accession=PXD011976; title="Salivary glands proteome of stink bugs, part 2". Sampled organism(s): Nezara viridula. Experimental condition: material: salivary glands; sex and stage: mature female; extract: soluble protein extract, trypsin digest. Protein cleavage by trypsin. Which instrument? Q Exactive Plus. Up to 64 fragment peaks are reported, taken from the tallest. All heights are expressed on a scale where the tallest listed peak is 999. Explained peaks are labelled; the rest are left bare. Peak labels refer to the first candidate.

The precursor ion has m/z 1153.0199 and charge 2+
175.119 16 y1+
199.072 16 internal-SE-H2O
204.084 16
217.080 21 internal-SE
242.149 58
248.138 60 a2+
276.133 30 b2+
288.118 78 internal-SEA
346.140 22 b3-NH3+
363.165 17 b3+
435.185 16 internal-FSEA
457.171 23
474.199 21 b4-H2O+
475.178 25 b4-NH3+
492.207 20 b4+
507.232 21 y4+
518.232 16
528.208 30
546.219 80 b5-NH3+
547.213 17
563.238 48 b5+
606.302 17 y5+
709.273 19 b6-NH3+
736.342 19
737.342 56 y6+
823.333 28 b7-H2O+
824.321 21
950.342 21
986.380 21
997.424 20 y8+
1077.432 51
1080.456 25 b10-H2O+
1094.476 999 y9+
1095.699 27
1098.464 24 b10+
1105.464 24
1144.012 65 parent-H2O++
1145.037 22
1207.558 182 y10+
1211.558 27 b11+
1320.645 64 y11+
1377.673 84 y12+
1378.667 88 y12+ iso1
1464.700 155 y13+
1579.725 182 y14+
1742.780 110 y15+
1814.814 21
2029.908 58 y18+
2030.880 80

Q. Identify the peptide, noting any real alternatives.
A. QFSEAYDSGLIPMEMVNSMR
Probability correct: 99%